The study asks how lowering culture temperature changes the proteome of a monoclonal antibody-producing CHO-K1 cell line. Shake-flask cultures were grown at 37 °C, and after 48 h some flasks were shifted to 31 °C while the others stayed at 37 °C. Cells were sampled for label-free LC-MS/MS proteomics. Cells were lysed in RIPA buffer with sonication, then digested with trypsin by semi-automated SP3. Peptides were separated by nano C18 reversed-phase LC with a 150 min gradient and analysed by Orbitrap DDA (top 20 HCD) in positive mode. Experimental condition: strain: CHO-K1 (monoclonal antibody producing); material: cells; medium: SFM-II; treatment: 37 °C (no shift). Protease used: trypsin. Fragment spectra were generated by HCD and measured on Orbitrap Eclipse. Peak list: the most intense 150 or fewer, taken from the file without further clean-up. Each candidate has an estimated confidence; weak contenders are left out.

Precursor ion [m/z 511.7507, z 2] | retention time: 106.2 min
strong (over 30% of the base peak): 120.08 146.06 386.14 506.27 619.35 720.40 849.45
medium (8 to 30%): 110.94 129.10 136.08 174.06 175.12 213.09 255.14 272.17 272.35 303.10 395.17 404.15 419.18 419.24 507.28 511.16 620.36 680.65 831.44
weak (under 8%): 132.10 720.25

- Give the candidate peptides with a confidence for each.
  [Acetyl]-METLSFPR
ID confidence: 0.99
Also possible: n/a

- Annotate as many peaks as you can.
  506.27 = y4 | 720.40 = y6 | 146.06 = a1 | 619.35 = y5 | 120.08 = immonium F | 386.14 = b3-H2O | 849.45 = y7 | 174.06 = b1 | 272.17 = y2 | 303.10 = b2 | 419.24 = y3 | 255.14 = y2-NH3 | 175.12 = y1 | 620.36 = y5 M+1 | 831.44 = y7-H2O | 404.15 = b3 | 507.28 = y4 M+1

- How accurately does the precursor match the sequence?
  Compared with the calculated m/z (511.7524), the error amounts to -3.3 ppm.

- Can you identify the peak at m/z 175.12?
  m/z 175.12 is identified as y1, representing the last residue (R), charge 1+.

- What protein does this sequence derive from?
  Kinetochore protein NUF2 (A0A8C2M9Q1), residues 1 to 8 (shared; other genes: 1).

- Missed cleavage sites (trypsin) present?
  No missed sites.